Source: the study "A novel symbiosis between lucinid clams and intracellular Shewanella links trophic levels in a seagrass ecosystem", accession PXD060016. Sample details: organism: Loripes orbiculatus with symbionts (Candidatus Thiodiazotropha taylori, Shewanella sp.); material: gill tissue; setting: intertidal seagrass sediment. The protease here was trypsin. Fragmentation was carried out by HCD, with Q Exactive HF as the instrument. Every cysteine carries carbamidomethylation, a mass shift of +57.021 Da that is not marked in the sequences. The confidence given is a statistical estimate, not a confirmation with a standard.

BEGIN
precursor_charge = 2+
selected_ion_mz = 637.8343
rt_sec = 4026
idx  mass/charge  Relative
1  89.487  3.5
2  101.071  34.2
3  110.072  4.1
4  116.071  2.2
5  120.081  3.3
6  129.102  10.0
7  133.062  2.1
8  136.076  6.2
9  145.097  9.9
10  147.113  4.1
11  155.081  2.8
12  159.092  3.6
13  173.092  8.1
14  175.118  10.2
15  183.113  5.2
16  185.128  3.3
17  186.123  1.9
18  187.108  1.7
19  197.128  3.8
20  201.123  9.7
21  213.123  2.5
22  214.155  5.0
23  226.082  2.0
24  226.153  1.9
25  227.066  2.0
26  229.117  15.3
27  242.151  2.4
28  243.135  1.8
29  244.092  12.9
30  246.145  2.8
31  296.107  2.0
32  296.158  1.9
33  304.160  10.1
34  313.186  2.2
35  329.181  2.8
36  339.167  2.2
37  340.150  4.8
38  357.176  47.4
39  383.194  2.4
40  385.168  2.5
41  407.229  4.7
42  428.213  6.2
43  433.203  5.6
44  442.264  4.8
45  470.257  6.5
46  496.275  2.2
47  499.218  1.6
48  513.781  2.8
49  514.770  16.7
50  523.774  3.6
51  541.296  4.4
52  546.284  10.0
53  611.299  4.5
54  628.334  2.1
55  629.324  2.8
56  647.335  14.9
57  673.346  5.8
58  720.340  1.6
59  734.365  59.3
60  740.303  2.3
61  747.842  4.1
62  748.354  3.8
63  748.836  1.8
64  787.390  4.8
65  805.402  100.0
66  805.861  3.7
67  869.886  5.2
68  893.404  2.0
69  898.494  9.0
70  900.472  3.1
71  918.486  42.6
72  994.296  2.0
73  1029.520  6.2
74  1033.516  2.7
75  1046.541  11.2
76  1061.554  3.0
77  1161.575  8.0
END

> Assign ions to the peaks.
- 101.071: imm Q
- 175.118: y(1)
- 185.128: LA internal
- 201.123: a(2)
- 214.155: QL-CO internal
- 229.117: b(2)
- 242.151: QL internal
- 243.135: LE internal
- 244.092: DQ internal
- 304.160: y(2)
- 313.186: QLA internal
- 329.181: a(3)
- 339.167: b(3)-H2O
- 340.150: b(3)-NH3
- 357.176: b(3)
- 428.213: DQLA internal
- 433.203: y(3)
- 442.264: a(4)
- 470.257: b(4)
- 514.770: y(9)-H2O²⁺
- 523.774: y(9)²⁺
- 541.296: b(5)
- 546.284: y(4)
- 611.299: b(6)-NH3
- 628.334: b(6)
- 629.324: precursor-NH3²⁺
- 647.335: y(5)
- 734.365: y(6)
- 787.390: y(7)-H2O
- 805.402: y(7)
- 900.472: y(8)-H2O
- 918.486: y(8)
- 1029.520: y(9)-NH3
- 1046.541: y(9)
- 1161.575: y(10)

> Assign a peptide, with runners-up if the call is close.
  LDQLASTLEER: 99%

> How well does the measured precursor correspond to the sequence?
Theoretical m/z = 637.8330, thus error = +2.1 ppm.

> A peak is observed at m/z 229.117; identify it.
That's b(2) at m/z 229.117, in other words the first 2 residues (LD), charge 1+.

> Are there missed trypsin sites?
Zero missed sites.